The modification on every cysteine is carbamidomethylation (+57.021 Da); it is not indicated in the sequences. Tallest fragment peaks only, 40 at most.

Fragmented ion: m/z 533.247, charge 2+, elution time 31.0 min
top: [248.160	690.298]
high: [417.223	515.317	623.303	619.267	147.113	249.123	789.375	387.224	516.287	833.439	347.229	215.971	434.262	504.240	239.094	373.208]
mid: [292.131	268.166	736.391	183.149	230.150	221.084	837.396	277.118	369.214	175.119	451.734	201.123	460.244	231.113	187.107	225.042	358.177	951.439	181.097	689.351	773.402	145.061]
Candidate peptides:
1. EFVADEAER (prob. 99%)
Molecular formula: C45H68N12O18
Bonds covered: 5 of 8
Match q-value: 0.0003
Organism: Bos taurus
Precursor neutral mass: 1064.479 Da
Order not shown by the fragments: E1-F2, E6-E8
Peak identities:
175.119	y1
249.123	a2
277.118	b2
358.177	b3-H2O
504.240	y4
619.267	y5
690.298	y6
789.375	y7

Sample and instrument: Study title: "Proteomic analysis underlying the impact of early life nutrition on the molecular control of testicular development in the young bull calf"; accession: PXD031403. The sample was prepared from Bos taurus. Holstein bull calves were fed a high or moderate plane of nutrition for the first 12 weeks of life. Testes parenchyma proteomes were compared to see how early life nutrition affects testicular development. Proteins were cut into peptides with trypsin. Spectra from Q Exactive, fragmentation method HCD.